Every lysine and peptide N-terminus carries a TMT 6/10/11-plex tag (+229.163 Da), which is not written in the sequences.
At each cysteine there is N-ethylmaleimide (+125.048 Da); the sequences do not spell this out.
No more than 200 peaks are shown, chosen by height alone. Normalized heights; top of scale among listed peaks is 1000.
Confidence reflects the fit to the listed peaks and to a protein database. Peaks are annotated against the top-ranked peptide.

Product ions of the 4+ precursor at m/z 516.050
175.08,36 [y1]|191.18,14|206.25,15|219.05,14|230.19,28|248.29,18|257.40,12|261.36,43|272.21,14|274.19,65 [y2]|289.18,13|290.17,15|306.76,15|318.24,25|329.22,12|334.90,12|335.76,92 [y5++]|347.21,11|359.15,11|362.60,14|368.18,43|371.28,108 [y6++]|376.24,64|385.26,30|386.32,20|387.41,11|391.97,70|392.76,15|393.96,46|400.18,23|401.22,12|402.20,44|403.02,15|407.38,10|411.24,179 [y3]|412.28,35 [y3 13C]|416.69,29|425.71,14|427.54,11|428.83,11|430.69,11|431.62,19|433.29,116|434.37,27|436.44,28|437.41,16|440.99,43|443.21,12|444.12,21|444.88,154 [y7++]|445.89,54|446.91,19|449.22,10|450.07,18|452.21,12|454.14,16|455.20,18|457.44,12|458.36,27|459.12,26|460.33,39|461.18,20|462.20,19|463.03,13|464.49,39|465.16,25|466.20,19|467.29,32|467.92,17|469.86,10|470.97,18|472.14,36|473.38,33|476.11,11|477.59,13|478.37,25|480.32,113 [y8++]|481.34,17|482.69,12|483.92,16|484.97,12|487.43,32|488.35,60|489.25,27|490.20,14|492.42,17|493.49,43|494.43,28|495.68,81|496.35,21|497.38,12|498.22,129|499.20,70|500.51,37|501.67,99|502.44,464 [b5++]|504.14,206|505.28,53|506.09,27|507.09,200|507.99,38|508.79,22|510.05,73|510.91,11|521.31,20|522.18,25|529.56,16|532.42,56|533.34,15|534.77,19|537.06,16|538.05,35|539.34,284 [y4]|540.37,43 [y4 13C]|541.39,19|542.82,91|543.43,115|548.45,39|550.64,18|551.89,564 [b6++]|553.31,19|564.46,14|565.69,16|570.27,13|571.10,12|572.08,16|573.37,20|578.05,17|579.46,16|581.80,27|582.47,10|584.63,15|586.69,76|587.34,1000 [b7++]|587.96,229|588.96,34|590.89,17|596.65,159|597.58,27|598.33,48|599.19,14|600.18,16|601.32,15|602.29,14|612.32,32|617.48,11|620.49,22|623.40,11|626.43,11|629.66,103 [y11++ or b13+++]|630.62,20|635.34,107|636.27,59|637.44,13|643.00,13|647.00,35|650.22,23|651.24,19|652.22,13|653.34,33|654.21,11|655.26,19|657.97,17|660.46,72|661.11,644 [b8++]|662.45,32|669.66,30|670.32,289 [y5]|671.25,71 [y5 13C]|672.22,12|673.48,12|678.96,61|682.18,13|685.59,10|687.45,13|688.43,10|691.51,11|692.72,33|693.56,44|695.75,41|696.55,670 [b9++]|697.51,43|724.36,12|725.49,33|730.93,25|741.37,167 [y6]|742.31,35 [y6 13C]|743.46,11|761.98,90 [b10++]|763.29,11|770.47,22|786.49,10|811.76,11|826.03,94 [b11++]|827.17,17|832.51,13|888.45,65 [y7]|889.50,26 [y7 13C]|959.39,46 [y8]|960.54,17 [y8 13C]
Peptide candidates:
  SKESLVAFAMQHVR	0.99
Modified residues: only the fixed ones
Calculated monoisotopic mass: 2060.1607 Da
Intensity explained: 50%
Backbone bonds with an ion: 9 of 13
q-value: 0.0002
Protein match: DnaJ homolog subfamily C member 10 (Dnajc10, Q9DC23)
Position in protein: 221-234
Taxon: Mus musculus
Observed mass: 2060.171 Da

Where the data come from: Sample source (organism): Mus musculus. Enzyme used for proteolysis: trypsin. Instrument: LTQ Orbitrap Velos, CID. The fragment scans are low resolution (about ±0.5 m/z).